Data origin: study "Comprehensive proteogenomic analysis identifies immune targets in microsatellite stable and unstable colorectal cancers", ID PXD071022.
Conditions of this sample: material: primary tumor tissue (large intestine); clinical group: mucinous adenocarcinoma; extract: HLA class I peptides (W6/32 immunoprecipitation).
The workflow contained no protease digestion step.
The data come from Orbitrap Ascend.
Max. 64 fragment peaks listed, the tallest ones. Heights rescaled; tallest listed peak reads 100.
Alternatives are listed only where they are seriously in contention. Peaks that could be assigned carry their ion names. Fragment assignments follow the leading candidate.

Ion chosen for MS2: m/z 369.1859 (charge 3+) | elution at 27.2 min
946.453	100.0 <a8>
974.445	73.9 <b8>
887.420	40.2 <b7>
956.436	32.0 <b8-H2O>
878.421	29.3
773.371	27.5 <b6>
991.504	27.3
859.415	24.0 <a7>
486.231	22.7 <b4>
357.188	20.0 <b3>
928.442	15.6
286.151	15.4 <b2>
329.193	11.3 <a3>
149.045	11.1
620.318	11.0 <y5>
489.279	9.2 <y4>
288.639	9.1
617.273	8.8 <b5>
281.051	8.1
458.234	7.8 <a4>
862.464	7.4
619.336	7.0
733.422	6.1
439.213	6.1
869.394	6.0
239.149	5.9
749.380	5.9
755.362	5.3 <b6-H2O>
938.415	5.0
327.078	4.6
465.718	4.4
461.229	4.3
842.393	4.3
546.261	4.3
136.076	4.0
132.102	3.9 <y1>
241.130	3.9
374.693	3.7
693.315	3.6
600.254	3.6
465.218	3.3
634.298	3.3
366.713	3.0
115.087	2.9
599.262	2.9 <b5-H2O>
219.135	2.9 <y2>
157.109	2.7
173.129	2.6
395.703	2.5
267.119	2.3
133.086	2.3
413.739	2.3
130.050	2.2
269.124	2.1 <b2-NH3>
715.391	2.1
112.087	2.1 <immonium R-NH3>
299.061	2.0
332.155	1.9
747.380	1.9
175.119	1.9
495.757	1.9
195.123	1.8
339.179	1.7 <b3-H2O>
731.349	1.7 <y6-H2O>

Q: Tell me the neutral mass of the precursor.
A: 1104.536 Da, which is the difference m/z − 1.00728 multiplied by 3.

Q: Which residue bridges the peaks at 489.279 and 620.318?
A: Between the peaks lies a gap of 131.039, matching methionine (M), for which the residue mass is 131.040.

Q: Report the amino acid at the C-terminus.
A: Leucine or isoleucine (L/I).

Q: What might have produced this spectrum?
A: REAEMRNSI
Match confidence: very high, 99%
Not ruled out: -

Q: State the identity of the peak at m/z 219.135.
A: m/z: 219.135 | Ion: y2 | Description: the last 2 residues (SI), charge 1+

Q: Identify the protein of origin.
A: Programmed cell death protein 5 (PDCD5, O14737), residues 35 to 43.

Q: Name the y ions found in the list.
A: y1, y2, y4 and y5.